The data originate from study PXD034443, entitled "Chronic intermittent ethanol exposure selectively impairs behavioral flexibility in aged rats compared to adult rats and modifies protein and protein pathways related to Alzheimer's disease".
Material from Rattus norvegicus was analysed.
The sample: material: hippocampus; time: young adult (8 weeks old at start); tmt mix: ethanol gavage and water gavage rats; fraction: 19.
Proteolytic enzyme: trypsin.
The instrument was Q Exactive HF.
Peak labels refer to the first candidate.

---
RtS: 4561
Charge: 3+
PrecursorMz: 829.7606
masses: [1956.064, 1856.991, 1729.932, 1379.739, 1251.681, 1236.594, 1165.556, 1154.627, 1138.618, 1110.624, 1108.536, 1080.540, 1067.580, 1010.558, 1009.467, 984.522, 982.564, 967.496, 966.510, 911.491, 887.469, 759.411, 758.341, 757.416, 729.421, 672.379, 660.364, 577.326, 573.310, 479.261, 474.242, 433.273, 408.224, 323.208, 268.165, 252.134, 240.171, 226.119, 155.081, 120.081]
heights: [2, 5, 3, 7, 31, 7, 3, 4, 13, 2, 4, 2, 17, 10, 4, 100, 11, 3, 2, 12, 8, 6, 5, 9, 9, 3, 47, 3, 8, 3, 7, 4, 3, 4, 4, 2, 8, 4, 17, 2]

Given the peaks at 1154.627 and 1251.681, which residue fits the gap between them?
The residue matching the gap of 97.054 is proline (P), residue mass 97.053.

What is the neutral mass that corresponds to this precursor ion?
In daltons, 2486.260, from (m/z − 1.00728) × 3.

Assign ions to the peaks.
y6 (474.242) | y7 +V (573.310) | y8 +V (672.379) | y9 +S (759.411) | y11 +GA (887.469) | y12 +P (984.522) | y14 +GI (1154.627) | y15 +P (1251.681) | y17 +GA (1379.739) | y21 (1729.932) | b1 +[+304.2071]-Q (433.273) | b3 +SG (577.326) | b4 +T[+79.9663] (758.341) | b7 +PPG (1009.467) | b8 +V (1108.536) | b9 +G (1165.556) | b10 +A (1236.594) | y12-H2O (966.510) | y12-NH3 (967.496) | b4-H3PO4 (660.364) | b5-H3PO4 (757.416) | b7-H3PO4 (911.491) | b8-H3PO4 (1010.558) | b9-H3PO4 (1067.580) | b10-H3PO4 (1138.618) | a8 (1080.540) | PG internal (155.081) | GAP internal (226.119) | PPG internal (252.134) | PGI internal (268.165) | PPGVG internal (408.224) | PPGVGA internal (479.261)

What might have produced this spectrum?
[+304.2071]-QSGT[+79.9663]PPGVGAPGIPGASVVGGAGGR (95%)

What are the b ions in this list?
b1, b3, b4, b7, b8, b9 and b10.

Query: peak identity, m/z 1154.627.
Peak at m/z 1154.627, assigned y14: the last 14 residues (GIPGASVVGGAGGR), charge 1+.

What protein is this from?
RAB11-binding protein RELCH (Relch, A0A8I5ZRA1), residues 140 to 164.

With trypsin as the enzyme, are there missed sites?
No missed cleavages.